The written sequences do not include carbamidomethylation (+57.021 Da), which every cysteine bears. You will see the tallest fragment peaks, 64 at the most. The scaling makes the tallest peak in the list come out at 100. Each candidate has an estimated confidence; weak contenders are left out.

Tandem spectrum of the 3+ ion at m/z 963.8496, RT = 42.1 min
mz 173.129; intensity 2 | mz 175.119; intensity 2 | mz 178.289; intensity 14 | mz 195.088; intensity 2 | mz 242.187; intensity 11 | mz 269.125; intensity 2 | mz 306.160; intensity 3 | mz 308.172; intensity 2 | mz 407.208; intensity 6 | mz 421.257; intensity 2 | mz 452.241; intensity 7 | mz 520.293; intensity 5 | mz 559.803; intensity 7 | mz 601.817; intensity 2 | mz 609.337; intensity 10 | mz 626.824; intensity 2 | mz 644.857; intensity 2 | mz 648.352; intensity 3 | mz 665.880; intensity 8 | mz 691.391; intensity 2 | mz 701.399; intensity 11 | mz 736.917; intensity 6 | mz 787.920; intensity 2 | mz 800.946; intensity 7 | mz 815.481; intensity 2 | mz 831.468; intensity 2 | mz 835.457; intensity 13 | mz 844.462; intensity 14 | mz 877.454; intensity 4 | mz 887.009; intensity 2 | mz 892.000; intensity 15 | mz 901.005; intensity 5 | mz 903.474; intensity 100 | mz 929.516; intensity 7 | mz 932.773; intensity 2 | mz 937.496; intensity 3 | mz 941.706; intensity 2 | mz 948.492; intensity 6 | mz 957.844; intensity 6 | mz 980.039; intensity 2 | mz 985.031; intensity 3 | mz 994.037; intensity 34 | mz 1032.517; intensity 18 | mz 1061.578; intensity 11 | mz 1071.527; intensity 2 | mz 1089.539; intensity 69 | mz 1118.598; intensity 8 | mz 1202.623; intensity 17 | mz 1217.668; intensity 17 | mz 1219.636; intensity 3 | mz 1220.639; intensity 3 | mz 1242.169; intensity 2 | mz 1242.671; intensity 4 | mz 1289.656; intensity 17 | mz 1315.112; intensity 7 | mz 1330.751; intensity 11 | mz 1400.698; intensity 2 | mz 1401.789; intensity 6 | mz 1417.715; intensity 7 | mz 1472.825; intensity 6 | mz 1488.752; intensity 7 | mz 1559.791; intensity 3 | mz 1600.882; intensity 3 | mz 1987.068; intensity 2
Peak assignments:
m/z 175.119: y1
m/z 306.160: y2
m/z 407.208: y3
m/z 520.293: y4
m/z 648.352: y5
m/z 903.474: y8
m/z 452.241: y8++
m/z 1032.517: y9
m/z 1089.539: y10
m/z 1202.623: y11
m/z 601.817: y11++
m/z 1289.656: y12
m/z 1417.715: y13
m/z 1488.752: y14
m/z 1559.791: y15
m/z 195.088: b2
m/z 308.172: b3
m/z 421.257: b4
m/z 691.391: b6
m/z 877.454: b8
m/z 948.492: b9
m/z 1061.578: b10
m/z 1118.598: b11
m/z 559.803: b11++
m/z 1217.668: b12
m/z 609.337: b12++
m/z 1330.751: b13
m/z 665.880: b13++
m/z 1401.789: b14
m/z 701.399: b14++
m/z 1472.825: b15
m/z 736.917: b15++
m/z 1600.882: b16
m/z 800.946: b16++
m/z 844.462: b17++
m/z 901.005: b18++
m/z 929.516: b19++
m/z 1987.068: b20
m/z 994.037: b20++
m/z 1242.169: b25++
m/z 1071.527: y10-H2O
m/z 1400.698: y13-NH3
m/z 835.457: b17-H2O++
m/z 892.000: b18-H2O++
m/z 985.031: b20-H2O++
m/z 957.844: precursor-H2O+++
m/z 1242.671: b25++ isotope
Potential peptides:
1. GHIINK(fo)GEAIGVIAAQSIGEPGTQLTMR | 90%
Formula: C124H209N37O40S | Monoisotopic mass: 2888.5178 Da | Protein match: DNA-directed RNA polymerase subunit beta' (rpoC, P0A8T8) | Protein positions: 906-933

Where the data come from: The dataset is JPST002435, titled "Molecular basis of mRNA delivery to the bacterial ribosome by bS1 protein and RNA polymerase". The sample is from Escherichia coli. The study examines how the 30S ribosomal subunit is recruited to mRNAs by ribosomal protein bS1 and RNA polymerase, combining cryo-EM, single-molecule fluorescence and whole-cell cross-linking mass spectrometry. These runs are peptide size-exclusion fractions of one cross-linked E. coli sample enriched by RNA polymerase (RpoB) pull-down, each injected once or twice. Whole-cell cross-linking of E. coli, RpoB pull-down, digestion, peptide size-exclusion chromatography fractionation; LC-MS/MS on Orbitrap Fusion Lumos. Conditions of this sample: fraction: peptide SEC fraction 6. The protein sample was treated with trypsin for digestion. Recorded with HCD fragmentation (instrument: Orbitrap Fusion Lumos).